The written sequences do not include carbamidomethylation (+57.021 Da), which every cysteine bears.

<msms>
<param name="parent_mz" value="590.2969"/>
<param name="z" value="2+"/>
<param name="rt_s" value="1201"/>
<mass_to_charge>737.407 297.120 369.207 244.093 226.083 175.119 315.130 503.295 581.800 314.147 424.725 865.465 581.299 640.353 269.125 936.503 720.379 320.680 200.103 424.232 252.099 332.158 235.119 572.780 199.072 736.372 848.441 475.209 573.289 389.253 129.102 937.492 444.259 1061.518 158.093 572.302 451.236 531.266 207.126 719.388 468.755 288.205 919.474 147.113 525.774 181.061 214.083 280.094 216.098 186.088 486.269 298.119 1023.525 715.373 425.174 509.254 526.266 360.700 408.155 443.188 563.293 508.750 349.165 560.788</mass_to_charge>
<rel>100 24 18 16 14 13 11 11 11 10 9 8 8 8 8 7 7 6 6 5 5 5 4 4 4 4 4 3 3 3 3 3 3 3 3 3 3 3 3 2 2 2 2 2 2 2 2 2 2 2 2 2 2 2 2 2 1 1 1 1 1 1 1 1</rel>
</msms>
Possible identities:
  ENAQPHNTIR 99%
Modifications: none | Precursor mass error: +0.0 ppm | Protein's organism: Bombyx mori | Neutral mass: 1178.579 Da | Order not shown by the fragments: none
Fragment ions:
y1-NH3	158.093
y1	175.119
int. NA	186.088
int. AQ	200.103
int. PH-CO	207.126
a2	216.098
b2-H2O	226.083
int. PH	235.119
b2	244.093
y2	288.205
b3-H2O	297.120
int. NAQ	314.147
b3	315.130
y5^2	320.680
int. PHN	349.165
y6^2	369.207
y3	389.253
y7-H2O^2	424.232
y7-NH3^2	424.725
b4-H2O	425.174
b4	443.188
y8^2	468.755
y4-NH3	486.269
y4	503.295
y9^2	525.774
int. PHNTI	563.293
precursor-H2O^2	581.299
precursor-H2O^2 isotope	581.800
y5	640.353
y6-NH3	720.379
y6	737.407
y7-NH3	848.441
y7	865.465
y8-NH3	919.474
y8	936.503

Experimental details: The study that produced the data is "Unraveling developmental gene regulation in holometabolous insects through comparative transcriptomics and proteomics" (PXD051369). Organism of origin: Bombyx mori. Experimental condition: material: whole animal; time: pupa, day 3 post-pupation; stage: pupa. Digestion: trypsin. MS instrument: Orbitrap Exploris 480 | fragmentation: HCD.